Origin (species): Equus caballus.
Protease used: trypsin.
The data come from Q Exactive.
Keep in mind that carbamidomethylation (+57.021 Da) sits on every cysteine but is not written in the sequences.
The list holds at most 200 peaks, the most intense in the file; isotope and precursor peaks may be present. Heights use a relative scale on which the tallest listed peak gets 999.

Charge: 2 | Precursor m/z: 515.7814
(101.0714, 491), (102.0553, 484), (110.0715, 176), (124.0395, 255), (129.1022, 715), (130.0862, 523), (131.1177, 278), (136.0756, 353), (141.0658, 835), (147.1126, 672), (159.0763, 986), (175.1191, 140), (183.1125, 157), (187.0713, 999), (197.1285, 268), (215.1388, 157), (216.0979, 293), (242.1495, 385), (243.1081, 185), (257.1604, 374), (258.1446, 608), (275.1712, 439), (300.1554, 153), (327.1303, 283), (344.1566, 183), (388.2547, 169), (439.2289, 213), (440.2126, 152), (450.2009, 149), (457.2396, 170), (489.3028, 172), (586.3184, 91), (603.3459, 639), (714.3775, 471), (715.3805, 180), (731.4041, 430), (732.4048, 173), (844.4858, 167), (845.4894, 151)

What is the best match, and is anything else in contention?
GEIQNTLQK (0.99)

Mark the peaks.
187.0713,b2
159.0763,a2
129.1022,y1-H2O
147.1126,y1
603.3459,y5
258.1446,y2-NH3
130.0862,y1-NH3
101.0714,imm(Q)
102.0553,imm(E)
714.3775,y6-NH3
275.1712,y2
731.4041,y6
242.1495,int IQ
257.1604,y2-H2O
216.0979,int NT
197.1285,int TL-H2O
243.1081,int QN
344.1566,int QNT
715.3805,y6-NH3 M+1
732.4048,y6 M+1
489.3028,y4
457.2396,int IQNT
388.2547,y3
844.4858,y7
215.1388,int TL
300.1554,b3
845.4894,y7 M+1
586.3184,y5-NH3